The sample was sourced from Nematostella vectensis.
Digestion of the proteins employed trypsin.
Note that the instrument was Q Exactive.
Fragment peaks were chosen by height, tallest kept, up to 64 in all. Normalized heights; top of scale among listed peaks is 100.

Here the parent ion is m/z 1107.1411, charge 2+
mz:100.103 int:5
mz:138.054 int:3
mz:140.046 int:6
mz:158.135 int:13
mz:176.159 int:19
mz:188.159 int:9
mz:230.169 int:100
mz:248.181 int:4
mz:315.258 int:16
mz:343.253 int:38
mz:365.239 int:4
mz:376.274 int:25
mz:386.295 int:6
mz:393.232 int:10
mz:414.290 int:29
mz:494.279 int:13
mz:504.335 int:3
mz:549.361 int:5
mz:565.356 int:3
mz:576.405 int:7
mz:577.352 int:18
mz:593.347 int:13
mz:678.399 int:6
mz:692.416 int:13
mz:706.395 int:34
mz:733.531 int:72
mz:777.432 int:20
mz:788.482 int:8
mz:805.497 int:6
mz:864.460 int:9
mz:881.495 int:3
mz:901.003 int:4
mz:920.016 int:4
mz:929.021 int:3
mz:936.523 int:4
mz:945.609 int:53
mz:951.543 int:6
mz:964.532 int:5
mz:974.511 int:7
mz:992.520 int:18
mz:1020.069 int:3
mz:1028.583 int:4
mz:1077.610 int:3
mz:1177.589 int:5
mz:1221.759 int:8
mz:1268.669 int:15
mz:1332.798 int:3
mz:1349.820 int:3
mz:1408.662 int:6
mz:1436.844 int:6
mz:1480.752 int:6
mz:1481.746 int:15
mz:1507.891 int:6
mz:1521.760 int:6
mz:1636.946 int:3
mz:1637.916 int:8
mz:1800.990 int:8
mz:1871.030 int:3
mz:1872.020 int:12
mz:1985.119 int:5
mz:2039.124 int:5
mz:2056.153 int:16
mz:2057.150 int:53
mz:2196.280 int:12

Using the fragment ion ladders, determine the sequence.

With a charge of 2+, the precursor at m/z 1107.1411 amounts to 2212.268 Da as a neutral molecule.

y ions: C-terminus first, starting mass water plus a proton (19.018):
y1 376.274: +357.256 = K(+229.16)
y2 733.531: +357.257 = K(+229.16)
y4 945.609: +212.078 = maybe D + P; order not shown
y6 1221.759: +276.150 = maybe L/I + Y; order not shown
y7 1349.820: +128.061 = Q
y8 1436.844: +87.024 = S
y9 1507.891: +71.047 = A
y 1871.030: +363.139 = a gap of unknown composition
How far from the last y ion to MH+? 342.24 = L/I with the terminal +229.16

b ladder as read from the N-terminus, with a proton (1.007) as the base:
b1 343.253: +342.246 = L/I with the terminal +229.16
b2 414.290: +71.037 = A
b3 577.352: +163.062 = Y
b4 706.395: +129.043 = E
b5 777.432: +71.037 = A
b6 864.460: +87.028 = S
b7 992.520: +128.060 = Q
b9 1268.669: +276.149 = maybe L/I + Y; order not shown
b11 1480.752: +212.083 = maybe D + P; order not shown
Remainder from the last b ion to MH+ minus water: 714.51 = tentatively K(+229.16) + K(+229.16)

Reading, N- to C-terminus: [TMT6plex]-LAYEASQ[276.149 Da][212.083 Da]K[TMT6plex]K[TMT6plex] (unresolved stretches are given as masses). L is written for L/I.

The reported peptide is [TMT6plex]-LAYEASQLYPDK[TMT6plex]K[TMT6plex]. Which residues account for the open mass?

Gap 276.149 -> LY (276.147)
Gap 212.083 -> PD (212.080)
Peptide mass: 2212.271 Da (calculated).

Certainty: very high, 99%
Fragment assignments:
230.169 tag ion
733.531 y2
945.609 y4
343.253 b1
706.395 b4
414.290 b2
376.274 y1
777.432 b5
577.352 b3
992.520 b7
315.258 a1
1268.669 b9
864.460 b6
1221.759 y6
974.511 b7-H2O
1436.844 y8
386.295 a2
678.399 a4
1507.891 y9
1480.752 b11
549.361 a3
964.532 a7
1332.798 y7-NH3
1871.030 y12
1349.820 y7